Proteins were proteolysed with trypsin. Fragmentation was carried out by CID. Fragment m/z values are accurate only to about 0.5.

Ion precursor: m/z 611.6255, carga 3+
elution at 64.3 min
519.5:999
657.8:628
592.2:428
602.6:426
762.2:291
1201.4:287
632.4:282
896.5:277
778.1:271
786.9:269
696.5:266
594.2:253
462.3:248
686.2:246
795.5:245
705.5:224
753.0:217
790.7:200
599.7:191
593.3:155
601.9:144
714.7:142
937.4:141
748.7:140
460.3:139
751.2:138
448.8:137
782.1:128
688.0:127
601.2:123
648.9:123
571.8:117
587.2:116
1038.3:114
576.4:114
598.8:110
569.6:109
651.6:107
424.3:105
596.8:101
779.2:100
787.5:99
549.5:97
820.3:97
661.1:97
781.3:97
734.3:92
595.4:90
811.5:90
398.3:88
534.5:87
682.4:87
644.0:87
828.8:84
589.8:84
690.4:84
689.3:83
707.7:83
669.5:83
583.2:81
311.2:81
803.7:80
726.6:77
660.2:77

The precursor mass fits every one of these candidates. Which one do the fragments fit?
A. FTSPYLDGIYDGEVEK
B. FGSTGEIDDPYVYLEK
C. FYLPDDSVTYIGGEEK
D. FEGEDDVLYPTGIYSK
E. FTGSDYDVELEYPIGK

FYLPDDSVTYIGGEEK, listed as C. For the b and y ions, the match counts are 0 for A, 2 for B, 16 for C, 2 for D and 0 for E.

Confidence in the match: secure
Annotated peaks: 311.2 b2, 398.3 y7++, 424.3 b3, 448.8 y8++, 460.3 b8-H2O++, 462.3 y4, 519.5 b9++ or y5, 592.2 b10-H2O++, 599.7 y11++, 632.4 y6, 657.8 b11++, 705.5 y13++, 762.2 y14++, 795.5 y7, 896.5 y8